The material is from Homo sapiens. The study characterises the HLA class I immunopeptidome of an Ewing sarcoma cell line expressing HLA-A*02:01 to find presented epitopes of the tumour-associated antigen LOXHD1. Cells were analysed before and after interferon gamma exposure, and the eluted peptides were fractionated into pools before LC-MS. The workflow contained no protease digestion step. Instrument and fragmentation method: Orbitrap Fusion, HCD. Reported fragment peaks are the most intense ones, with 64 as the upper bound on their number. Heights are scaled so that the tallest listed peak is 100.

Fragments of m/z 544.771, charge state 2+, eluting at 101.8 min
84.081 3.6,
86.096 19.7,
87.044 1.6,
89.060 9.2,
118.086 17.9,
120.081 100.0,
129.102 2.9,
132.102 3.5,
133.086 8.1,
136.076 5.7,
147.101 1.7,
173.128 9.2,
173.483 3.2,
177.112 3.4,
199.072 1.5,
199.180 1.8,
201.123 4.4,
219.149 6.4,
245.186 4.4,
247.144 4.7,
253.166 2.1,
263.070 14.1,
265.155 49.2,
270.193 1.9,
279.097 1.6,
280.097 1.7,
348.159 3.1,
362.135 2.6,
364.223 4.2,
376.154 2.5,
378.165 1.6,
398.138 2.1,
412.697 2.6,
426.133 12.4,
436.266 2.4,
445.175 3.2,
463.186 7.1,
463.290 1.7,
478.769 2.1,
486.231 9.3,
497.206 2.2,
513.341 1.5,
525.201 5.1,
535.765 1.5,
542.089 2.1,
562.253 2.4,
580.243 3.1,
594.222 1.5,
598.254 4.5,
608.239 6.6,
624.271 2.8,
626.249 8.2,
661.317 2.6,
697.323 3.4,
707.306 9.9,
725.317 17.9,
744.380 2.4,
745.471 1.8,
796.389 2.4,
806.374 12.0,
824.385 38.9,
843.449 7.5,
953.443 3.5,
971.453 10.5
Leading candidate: SIM[+15.9949]DYVVFV
Estimated probability: 0.99
Other candidates: none found
Theoretical neutral mass: 1087.5260 Da
Bond coverage: 7 of 8
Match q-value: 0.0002
Protein's organism: Homo sapiens
Neutral mass: 1087.527 Da
Order taken from the database: S1-I2
Fragment annotation:
84.081 3.6 ?,
86.096 19.7 immonium L/I,
87.044 1.6 ?,
89.060 9.2 ?,
118.086 17.9 y1,
120.081 100.0 immonium F,
129.102 2.9 ?,
132.102 3.5 ?,
133.086 8.1 ?,
136.076 5.7 immonium Y,
147.101 1.7 ?,
173.128 9.2 a2,
173.483 3.2 ?,
177.112 3.4 ?,
199.072 1.5 ?,
199.180 1.8 ?,
201.123 4.4 b2,
219.149 6.4 ?,
245.186 4.4 ?,
247.144 4.7 y2-H2O,
253.166 2.1 ?,
263.070 14.1 int(M[+15.9949]D),
265.155 49.2 y2,
270.193 1.9 ?,
279.097 1.6 int(DY),
280.097 1.7 ?,
348.159 3.1 b3,
362.135 2.6 ?,
364.223 4.2 y3,
376.154 2.5 int(IM[+15.9949]D),
378.165 1.6 int(DYV),
398.138 2.1 ?,
412.697 2.6 ?,
426.133 12.4 int(M[+15.9949]DY),
436.266 2.4 ?,
445.175 3.2 b4-H2O,
463.186 7.1 b4,
463.290 1.7 y4,
478.769 2.1 ?,
486.231 9.3 ?,
497.206 2.2 ?,
513.341 1.5 ?,
525.201 5.1 int(M[+15.9949]DYV),
535.765 1.5 prec-H2O++,
542.089 2.1 ?,
562.253 2.4 b5-CH4SO,
580.243 3.1 ?,
594.222 1.5 ?,
598.254 4.5 a5,
608.239 6.6 b5-H2O,
624.271 2.8 ?,
626.249 8.2 b5,
661.317 2.6 b6-CH4SO,
697.323 3.4 a6,
707.306 9.9 b6-H2O,
725.317 17.9 b6,
744.380 2.4 ?,
745.471 1.8 ?,
796.389 2.4 a7,
806.374 12.0 b7-H2O,
824.385 38.9 b7,
843.449 7.5 ?,
953.443 3.5 b8-H2O,
971.453 10.5 b8